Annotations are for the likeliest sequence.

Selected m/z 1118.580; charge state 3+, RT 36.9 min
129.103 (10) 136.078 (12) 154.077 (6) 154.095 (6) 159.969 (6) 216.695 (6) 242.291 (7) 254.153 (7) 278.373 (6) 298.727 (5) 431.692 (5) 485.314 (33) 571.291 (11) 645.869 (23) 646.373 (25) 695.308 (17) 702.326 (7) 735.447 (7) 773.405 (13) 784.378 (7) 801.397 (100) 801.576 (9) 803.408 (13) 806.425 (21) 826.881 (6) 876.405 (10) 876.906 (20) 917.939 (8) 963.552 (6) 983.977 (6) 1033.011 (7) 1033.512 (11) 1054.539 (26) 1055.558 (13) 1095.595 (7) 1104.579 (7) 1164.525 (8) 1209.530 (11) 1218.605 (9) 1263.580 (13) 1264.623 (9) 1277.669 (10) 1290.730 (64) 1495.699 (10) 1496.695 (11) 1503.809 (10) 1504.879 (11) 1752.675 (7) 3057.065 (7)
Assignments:
- y4, 485.314
- y6 +HL, 735.447
- y8 +VE, 963.552
- y11 +PVM, 1290.730
- y11++, 645.869
- y13 +NV, 1503.809
- b5, 571.291
- b6 +M, 702.326
- b7 +V, 801.397
- b10 +PGV, 1054.539
- b13 +YYD, 1495.699
- b16++ +AQG, 876.405
- y1-H2O, 129.103
- b7-NH3, 784.378
- a7, 773.405
- VPG internal, 254.153
- PGVYYD internal, 695.308
- immonium Y, 136.078
- y11++ 13C, 646.373
- b16++ 13C, 876.906
- b13 13C, 1496.695
Putative peptide: LRADDMVPGVYYDAQGVNVPVMVEHLPLQK
Confidence: very likely
Formula: C150H237N39O44S2; Monoisotopic mass: 3352.6948 Da; Explained intensity: 64%; Bond coverage: 11 of 29; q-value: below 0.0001; Measured neutral mass: 3352.718 Da

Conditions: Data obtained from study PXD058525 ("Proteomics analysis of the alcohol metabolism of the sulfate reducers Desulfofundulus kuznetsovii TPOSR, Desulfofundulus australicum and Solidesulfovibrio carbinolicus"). Conditions of this sample: material: cells; genotype: wild type; treatment: electron donor: ethanol; dose: 20 mM; medium: sulfate basal medium with cobalt and vitamin B12; time: mid-exponential phase. The protease used was trypsin. Tandem mass spectra were obtained on Orbitrap Exploris 480 by means of HCD fragmentation.